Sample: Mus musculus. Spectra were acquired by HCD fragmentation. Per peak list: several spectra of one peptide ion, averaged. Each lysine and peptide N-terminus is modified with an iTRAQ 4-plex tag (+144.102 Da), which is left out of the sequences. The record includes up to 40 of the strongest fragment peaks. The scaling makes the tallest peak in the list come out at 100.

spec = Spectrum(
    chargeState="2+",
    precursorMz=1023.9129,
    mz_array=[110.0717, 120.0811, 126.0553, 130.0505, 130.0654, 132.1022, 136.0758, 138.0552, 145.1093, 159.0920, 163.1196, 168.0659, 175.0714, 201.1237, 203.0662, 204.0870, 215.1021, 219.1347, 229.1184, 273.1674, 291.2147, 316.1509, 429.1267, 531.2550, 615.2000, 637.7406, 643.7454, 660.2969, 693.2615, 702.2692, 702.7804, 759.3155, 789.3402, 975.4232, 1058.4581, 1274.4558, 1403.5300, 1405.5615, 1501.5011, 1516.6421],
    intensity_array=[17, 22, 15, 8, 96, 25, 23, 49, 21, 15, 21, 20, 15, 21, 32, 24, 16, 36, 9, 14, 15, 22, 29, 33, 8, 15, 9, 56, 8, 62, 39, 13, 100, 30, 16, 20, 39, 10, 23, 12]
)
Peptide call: QEEEEWT[+79.9663]DDDLVDSL (0.99)
Chemical formula: C80[13C]3H124N18[15N]O39P
Bonds covered: 7 of 14
Species: Mus musculus
Order taken from the database: T7-D13
Identified fragments: 132.1022 y1 | 145.1093 tag ion | 159.0920 imm W | 175.0714 DS-CO internal | 201.1237 y2-H2O | 203.0662 DS internal | 215.1021 VD internal | 219.1347 y2 | 229.1184 DL internal | 273.1674 b1 | 316.1509 y3-H2O | 531.2550 b3 | 660.2969 b4 | 789.3402 b5 | 975.4232 b6 | 1058.4581 b7-H3PO4 | 1403.5300 b10-H3PO4